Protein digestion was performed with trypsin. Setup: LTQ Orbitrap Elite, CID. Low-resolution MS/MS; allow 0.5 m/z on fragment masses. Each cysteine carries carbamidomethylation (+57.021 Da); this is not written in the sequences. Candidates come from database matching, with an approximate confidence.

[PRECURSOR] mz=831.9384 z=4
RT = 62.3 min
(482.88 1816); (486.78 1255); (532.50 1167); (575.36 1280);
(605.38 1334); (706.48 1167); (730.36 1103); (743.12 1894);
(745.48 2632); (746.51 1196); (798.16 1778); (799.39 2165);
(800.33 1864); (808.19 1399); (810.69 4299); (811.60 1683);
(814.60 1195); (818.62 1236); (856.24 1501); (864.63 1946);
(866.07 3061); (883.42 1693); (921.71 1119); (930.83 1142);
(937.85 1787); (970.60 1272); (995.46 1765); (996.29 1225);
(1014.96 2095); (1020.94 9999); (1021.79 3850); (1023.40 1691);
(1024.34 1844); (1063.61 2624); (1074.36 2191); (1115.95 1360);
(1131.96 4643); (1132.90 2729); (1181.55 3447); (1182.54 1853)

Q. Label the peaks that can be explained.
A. y5 = 575.36 | y7 +AV = 745.48 | y9^2 +KV = 486.78 | y14^2 = 743.12 | y16^2 +II = 856.24 | y17^2 +Y = 937.85 | y18^2 +D = 995.46 | y20^2 +TG = 1074.36 | y21^2 +D = 1131.96 | y22^2 +V = 1181.55 | y24^3 +PH = 866.07 | y28^3 = 1020.94 | b6 = 730.36 | b8^2 +PH = 482.88 | b9 +V = 1063.61 | b9^2 = 532.50 | b14^2 = 808.19 | b15^2 +I = 864.63 | b17^2 +IV = 970.60 | y15^2 or a7 = 799.39 | y7 iso1 = 746.51

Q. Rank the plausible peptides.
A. HKAEYTPHVDTGDYIIVLNADKVAVTGNKR
Certainty: very high, 99%
Other candidates: none in contention

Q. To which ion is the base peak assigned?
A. The identity of the m/z 1020.94 peak is y28^3: the last 28 residues (AEYTPHVDTGDYIIVLNADKVAVTGNKR), charge 3+.